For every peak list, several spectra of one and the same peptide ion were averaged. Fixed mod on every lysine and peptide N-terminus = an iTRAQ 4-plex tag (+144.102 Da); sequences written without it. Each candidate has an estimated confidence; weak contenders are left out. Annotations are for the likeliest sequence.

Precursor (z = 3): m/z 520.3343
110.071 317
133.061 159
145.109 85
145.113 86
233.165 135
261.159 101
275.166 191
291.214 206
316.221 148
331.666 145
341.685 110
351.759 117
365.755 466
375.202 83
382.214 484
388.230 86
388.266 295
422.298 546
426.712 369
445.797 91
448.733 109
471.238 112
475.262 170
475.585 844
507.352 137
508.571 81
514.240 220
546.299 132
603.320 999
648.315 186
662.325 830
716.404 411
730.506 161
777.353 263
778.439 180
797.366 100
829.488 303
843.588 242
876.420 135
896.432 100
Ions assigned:
388.230,y4
475.262,y5 +S
546.299,y6 +A
603.320,y7 +G
716.404,y8 +I
829.488,y9 +L
316.221,b3++ +KTL
730.506,b4 +V
365.755,b4++
843.588,b5 +L
422.298,b5++
507.352,b7++ +IG
145.109,intact tag
Assignment: KTLVLIGASGVGR
Probability: 99%
PTMs: only the fixed ones
Intensity explained: 39%
Bonds covered: 7 of 12

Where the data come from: Material from Plasmodium falciparum was analysed. Fragmentation method: HCD.